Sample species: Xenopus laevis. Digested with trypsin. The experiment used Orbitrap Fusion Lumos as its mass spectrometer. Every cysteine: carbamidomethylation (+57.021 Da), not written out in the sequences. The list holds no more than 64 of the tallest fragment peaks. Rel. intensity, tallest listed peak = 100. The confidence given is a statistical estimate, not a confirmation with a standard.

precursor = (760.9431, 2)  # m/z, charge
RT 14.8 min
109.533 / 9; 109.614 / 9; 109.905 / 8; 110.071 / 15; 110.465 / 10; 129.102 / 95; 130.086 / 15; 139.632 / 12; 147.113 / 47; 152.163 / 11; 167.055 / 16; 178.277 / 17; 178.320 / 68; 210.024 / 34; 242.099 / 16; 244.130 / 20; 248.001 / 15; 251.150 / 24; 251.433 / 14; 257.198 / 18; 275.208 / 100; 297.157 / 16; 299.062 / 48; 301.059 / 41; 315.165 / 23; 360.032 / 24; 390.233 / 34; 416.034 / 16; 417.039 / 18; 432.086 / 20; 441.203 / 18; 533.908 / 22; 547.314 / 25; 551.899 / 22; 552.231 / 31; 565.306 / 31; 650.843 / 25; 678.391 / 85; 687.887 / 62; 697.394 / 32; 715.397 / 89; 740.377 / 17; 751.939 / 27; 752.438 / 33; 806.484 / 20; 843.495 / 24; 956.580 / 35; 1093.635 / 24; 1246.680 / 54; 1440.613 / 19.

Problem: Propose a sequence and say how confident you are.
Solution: GVGTLHLKPVEDKK
Certainty: secure, 99%

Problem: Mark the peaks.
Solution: 110.071 imm. H | 129.102 a2 | 130.086 y1-NH3 | 147.113 y1 | 244.130 int(DK) | 251.150 int(LH) | 257.198 y2-H2O | 275.208 y2 | 297.157 b4-H2O | 315.165 b4 | 390.233 y3 | 547.314 y9++ | 565.306 b6 | 678.391 b7 | 687.887 b13++ | 697.394 y6-H2O | 715.397 y6 | 751.939 parent-H2O++ | 752.438 parent-NH3++ | 806.484 b8 | 843.495 y7 | 956.580 y8 | 1093.635 y9 | 1246.680 b12

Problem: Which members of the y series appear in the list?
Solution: y1, y2, y3, y6, y7, y8 and y9.

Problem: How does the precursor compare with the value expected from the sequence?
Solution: The calculated value is m/z 760.9434, and the resulting error is -0.4 ppm.

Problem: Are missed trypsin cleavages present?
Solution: The enzyme failed to cut after K13, giving a count of 1.